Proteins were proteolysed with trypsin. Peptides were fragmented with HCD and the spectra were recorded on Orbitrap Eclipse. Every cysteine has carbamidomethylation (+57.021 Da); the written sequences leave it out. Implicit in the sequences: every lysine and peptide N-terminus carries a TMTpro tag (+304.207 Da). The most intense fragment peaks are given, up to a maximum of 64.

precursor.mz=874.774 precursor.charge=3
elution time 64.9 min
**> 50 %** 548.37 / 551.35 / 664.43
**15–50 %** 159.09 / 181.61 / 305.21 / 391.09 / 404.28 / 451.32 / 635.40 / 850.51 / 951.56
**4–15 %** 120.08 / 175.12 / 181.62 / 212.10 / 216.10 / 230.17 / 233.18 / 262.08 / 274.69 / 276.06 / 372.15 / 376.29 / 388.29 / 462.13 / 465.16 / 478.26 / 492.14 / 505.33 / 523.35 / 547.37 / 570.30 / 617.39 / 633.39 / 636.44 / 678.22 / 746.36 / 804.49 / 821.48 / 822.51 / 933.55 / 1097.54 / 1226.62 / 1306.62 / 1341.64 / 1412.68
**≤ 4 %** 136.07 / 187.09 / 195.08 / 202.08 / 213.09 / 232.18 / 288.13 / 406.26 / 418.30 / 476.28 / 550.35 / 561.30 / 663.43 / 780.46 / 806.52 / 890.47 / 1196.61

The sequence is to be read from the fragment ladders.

The precursor ion (m/z 874.774, charge 3+) has a neutral mass of 2621.300 Da.

The y ladder begins at 19.018 (water plus a proton) and is read from the C-terminus:
y1 451.32: +432.30 = K(+304.21)
y2 548.37: +97.05 = P
y3 635.40: +87.03 = S
y4 821.48: +186.08 = W
Step from the final y ion to the whole peptide (MH+): 1800.83 = a stretch that the mass alone does not identify

From a start of one proton (1.007), the b ions read from the N-terminal end:
b1 404.28: +403.27 = V with the terminal +304.21
b2 551.35: +147.07 = F
b3 664.43: +113.08 = L/I
b4 850.51: +186.08 = W
b5 951.56: +101.05 = T
b7 1226.62: +275.06 = possibly C(+57.02) + D (order not shown)
b8 1341.64: +115.02 = D
b9 1412.68: +71.04 = A

From b 1412.68, y 821.48 and the neutral mass: 389.15 = a stretch that the mass alone does not identify

What the steps support is VFLWT[275.06]DA[389.15]WSPK; they leave the rest open. Leu and Ile weigh the same, so both are written L.

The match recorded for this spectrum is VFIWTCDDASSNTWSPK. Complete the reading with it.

C[Carbamidomethyl]D accounts for the 275.06 gap (calc. 275.058).
SSNT accounts for the 389.15 gap (calc. 389.155).
Whole peptide: calculated 2621.308 Da, measured 2621.300.

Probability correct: 0.99
Identified fragments: y1 (451.32); y2 (548.37); y2++ (274.69); y3 (635.40); y4 (821.48); b1 (404.28); b2 (551.35); b3 (664.43); b4 (850.51); b5 (951.56); b7 (1226.62); b8 (1341.64); b9 (1412.68); y3-H2O (617.39); b5-H2O (933.55); a1 (376.29); a2 (523.35); a3 (636.44); a4 (822.51); SN internal (202.08); NT internal (216.10); TC internal (262.08); CD internal (276.06); WT internal (288.13); CDD internal (391.09); CDDA internal (462.13); TCDD internal (492.14); F immonium (120.08); W immonium (159.09); intact tag (305.21)